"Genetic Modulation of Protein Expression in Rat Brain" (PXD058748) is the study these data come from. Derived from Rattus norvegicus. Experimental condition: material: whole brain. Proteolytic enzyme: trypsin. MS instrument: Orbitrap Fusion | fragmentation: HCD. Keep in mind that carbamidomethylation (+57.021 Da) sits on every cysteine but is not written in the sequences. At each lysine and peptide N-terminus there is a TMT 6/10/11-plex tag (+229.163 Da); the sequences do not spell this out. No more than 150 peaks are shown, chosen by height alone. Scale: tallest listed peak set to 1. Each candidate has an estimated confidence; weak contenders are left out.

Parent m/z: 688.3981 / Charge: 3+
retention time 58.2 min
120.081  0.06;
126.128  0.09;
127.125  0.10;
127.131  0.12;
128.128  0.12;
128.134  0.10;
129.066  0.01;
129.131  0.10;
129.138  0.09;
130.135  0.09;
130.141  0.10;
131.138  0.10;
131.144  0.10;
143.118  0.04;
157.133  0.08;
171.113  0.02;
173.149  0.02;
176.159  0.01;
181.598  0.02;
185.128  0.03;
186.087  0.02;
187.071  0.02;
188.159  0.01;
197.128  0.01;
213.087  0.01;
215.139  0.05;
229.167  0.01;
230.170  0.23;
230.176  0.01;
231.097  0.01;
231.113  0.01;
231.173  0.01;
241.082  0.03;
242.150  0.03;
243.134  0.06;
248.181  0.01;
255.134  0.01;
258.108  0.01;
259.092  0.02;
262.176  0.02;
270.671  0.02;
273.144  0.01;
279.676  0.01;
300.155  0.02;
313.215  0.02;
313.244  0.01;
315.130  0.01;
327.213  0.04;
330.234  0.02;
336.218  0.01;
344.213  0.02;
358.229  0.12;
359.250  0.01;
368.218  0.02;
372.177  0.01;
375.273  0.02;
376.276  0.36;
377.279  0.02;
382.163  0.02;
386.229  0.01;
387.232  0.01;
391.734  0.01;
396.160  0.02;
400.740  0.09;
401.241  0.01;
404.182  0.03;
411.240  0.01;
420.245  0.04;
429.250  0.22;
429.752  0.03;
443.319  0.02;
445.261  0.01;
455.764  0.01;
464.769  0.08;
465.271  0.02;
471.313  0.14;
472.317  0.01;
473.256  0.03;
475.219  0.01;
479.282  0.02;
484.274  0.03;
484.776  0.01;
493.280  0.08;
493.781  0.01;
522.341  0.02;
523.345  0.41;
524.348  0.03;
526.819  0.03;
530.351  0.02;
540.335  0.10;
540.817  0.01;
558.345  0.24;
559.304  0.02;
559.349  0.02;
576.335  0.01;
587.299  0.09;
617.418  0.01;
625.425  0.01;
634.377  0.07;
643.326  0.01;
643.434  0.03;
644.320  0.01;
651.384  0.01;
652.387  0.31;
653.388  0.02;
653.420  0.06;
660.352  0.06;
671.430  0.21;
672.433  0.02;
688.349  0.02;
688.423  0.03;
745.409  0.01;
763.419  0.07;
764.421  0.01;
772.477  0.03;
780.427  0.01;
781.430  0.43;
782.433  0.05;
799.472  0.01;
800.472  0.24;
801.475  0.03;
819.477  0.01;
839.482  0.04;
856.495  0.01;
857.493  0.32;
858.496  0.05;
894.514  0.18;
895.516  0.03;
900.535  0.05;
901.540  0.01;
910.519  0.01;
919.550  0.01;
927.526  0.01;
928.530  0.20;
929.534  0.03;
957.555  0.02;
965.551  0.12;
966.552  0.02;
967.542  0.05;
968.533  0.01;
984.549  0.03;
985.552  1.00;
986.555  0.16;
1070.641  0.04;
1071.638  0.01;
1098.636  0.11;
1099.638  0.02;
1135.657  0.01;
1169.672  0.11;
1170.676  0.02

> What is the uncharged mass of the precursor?
From (m/z − 1.00728) × 3 we get 2062.172 Da.

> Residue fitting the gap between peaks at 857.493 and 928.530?
Measured gap 71.037 versus residue mass 71.037: a match to alanine (A).

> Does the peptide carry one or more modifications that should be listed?
The answer is no.

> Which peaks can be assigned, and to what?
376.28 y1; 523.35 y2; 262.18 y2 2+; 652.39 y3; 781.43 y4; 894.51 y5; 965.55 y6; 1135.66 y8; 358.23 b1; 471.31 b2; 558.35 b3; 671.43 b4; 800.47 b5; 857.49 b6; 928.53 b7; 985.55 b8; 1098.64 b9; 1169.67 b10; 359.25 y1-NH3; 634.38 y3-H2O; 763.42 y4-H2O; 540.34 b3-H2O; 653.42 b4-H2O; 839.48 b6-H2O; 910.52 b7-H2O; 967.54 b8-H2O; 968.53 b8-NH3; 330.23 a1; 443.32 a2; 530.35 a3; 643.43 a4; 772.48 a5; 900.54 a7; 957.56 a8; 1070.64 a9; 129.07 internal-GA; 143.12 internal-GL-CO; 157.13 internal-LA-CO; 171.11 internal-GL; 185.13 internal-LA; 186.09 internal-GAG; 187.07 internal-EG; 215.14 internal-LE-CO; 231.10 internal-EE-CO; 241.08 internal-EE-H2O; 242.15 internal-AGL; 243.13 internal-LE; 258.11 internal-EGA; 259.09 internal-EE; 300.16 internal-LEG; 315.13 internal-EGAG; 372.18 internal-IEE; 120.08 imm(F); 230.17 cleaved tag; 126.13 reporter; 127.13 reporter; 127.13 reporter; 128.13 reporter; 128.13 reporter; 129.13 reporter; 129.14 reporter; 130.14 reporter; 130.14 reporter; 131.14 reporter; 131.14 reporter; 377.28 y1 iso1; 472.32 b2 iso1; 524.35 y2 iso1; 559.35 b3 iso1; 653.39 y3 iso1; 672.43 b4 iso1; 764.42 y4-H2O iso1; 782.43 y4 iso1; 801.48 b5 iso1; 858.50 b6 iso1; 895.52 y5 iso1; 901.54 a7 iso1; 929.53 b7 iso1; 966.55 y6 iso1; 986.56 b8 iso1; 1071.64 a9 iso1; 1099.64 b9 iso1; 1170.68 b10 iso1

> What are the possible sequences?
1. QLSLEGAGLAIEEFK | very strong

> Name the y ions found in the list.
y1, y2, y3, y4, y5, y6 and y8.

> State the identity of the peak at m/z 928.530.
Peak m/z 928.530 -> b7: the first 7 residues (QLSLEGA), charge 1+.